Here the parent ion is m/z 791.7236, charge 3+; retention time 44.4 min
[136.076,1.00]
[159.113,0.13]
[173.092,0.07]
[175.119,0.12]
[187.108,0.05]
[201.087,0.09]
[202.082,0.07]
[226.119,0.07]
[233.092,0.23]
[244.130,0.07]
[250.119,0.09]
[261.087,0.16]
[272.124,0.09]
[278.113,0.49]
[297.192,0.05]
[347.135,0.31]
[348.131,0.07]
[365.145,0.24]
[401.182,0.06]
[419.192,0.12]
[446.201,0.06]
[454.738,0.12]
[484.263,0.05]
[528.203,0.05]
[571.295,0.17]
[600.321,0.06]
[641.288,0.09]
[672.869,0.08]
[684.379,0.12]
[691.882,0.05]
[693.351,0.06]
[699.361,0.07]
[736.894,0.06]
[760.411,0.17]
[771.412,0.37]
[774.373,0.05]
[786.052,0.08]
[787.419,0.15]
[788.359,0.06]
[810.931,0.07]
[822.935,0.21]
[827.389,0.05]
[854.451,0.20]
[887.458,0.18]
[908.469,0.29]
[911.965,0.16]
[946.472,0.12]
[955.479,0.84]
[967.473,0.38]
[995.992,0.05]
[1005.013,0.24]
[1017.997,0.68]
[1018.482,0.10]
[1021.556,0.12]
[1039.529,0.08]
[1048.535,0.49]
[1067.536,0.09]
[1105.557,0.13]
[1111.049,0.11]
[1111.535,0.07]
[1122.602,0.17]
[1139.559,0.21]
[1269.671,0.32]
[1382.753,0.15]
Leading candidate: YNSVSDSTHLFTLHSISHATR
Confidence: 99%
Theoretical neutral mass: 2372.1509 Da | Error: -0.8 ppm | Intensity explained: 67% | Order not shown by the fragments: H18-T20
Peak annotations: imm Y (136.076); y17++ (955.479); b2 (278.113); y19++ (1048.535); y7 (771.412); y11 (1269.671); b3-H2O (347.135); y8 (908.469); b3 (365.145); y18++ (1005.013); y15++ (854.451); y10 (1122.602); y5 (571.295); y13++ (760.411); y16++ (911.965); b2-NH3 (261.087); y12 (1382.753); internal SV-CO (159.113); y20++ (1105.557); y1 (175.119); y8++ (454.738); y9 (1021.556); y6 (684.379); y17-H2O++ (946.472); a2 (250.119); precursor-NH3+++ (786.052); y19-H2O++ (1039.529); y14++ (810.931); internal AT (173.092); y19+++ (699.361); internal NS (202.082); b4-H2O (446.201); y4 (484.263); internal SV (187.108); y12++ (691.882)

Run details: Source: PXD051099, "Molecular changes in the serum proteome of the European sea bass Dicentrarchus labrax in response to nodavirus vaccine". This sample is of Dicentrarchus labrax origin. Enzymatic digestion was performed using trypsin. MS instrument: Orbitrap Exploris 480.